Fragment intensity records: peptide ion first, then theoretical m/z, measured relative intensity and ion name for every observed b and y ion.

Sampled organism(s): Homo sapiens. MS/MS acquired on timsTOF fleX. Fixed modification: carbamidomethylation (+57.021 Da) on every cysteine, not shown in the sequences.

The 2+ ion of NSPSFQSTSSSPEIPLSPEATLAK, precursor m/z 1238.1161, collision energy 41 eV
{729.414, 594} [y7] {936.406, 1000} [b9] {1026.583, 1000} [y10]
{1110.470, 391} [b11] {1449.649, 159} [b14] {1539.826, 841} [y15]

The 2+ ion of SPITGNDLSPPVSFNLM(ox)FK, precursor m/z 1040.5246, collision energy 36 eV
{294.181, 671} [y2] {668.344, 616} [y5] {885.431, 986} [b9]
{1098.565, 1000} [y9] {1195.618, 507} [y10]

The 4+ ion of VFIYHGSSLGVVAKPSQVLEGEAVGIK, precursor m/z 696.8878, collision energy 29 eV
{247.144, 300} [b2] {458.261, 348} [y9^2] {487.324, 781} [y5]
{502.764, 414} [b9^2] {531.274, 548} [b10^2] {580.809, 500} [b11^2]
{615.340, 467} [y12^2] {673.388, 862} [y7] {763.433, 362} [y15^2]
{802.430, 1000} [y8] {812.967, 329} [y16^2] {862.501, 381} [y17^2]
{885.981, 433} [b17^2] {891.012, 219} [y18^2] {891.436, 195} [b8]
{915.515, 305} [y9] {935.515, 681} [b18^2] {992.057, 324} [b19^2]
{1004.520, 200} [b9] {1014.583, 129} [y10] {1061.542, 419} [b10]
{1149.610, 171} [b22^2] {1259.678, 43} [b12] {1326.726, 329} [y13]
{1330.715, 200} [b13]

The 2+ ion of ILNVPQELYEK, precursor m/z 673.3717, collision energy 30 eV
{227.175, 267} [b2] {276.155, 190} [y2] {341.218, 845} [b3]
{440.287, 450} [b4] {537.340, 205} [b5] {552.303, 357} [y4]
{681.345, 43} [y5] {809.404, 47} [y6] {906.457, 1000} [y7]
{1005.525, 205} [y8] {1070.588, 81} [b9] {1119.568, 182} [y9]
{1232.652, 155} [y10]

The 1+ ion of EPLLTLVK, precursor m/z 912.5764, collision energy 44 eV
{340.187, 85} [b3] {460.313, 566} [y4] {554.318, 443} [b5]
{573.397, 104} [y5] {667.403, 1000} [b6] {766.471, 566} [b7]

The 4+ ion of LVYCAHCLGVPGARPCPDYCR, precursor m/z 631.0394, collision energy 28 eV
{213.160, 217} [b2] {376.223, 328} [b3] {452.694, 445} [b7^2]
{484.192, 284} [y7^2] {498.213, 171} [y3] {536.254, 80} [b4]
{537.747, 321} [b9^2] {587.281, 271} [b10^2] {607.291, 251} [b5]
{626.271, 278} [y10^2] {674.798, 1000} [y11^2] {710.293, 227} [y5]
{724.332, 177} [y12^2] {744.350, 77} [b6] {752.843, 151} [y13^2]
{889.400, 308} [y15^2] {957.930, 244} [y16^2] {967.376, 64} [y7]
{993.448, 177} [y17^2] {1073.464, 227} [y18^2] {1074.486, 147} [b9]
{1154.995, 30} [y19^2] {1173.554, 77} [b10]

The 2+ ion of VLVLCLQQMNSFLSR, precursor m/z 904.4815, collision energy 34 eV
{262.151, 535} [y2] {312.228, 201} [b3] {375.235, 1000} [y3]
{425.312, 299} [b4] {522.303, 208} [y4] {585.343, 507} [b5]
{609.336, 319} [y5] {698.427, 576} [b6] {723.378, 250} [y6]
{826.486, 396} [b7] {854.419, 424} [y7] {954.544, 139} [b8]
{982.477, 76} [y8] {1085.585, 215} [b9] {1110.536, 132} [y9]
{1223.620, 361} [y10] {1286.660, 222} [b11] {1383.651, 62} [y11]
{1433.728, 382} [b12] {1546.812, 69} [b13]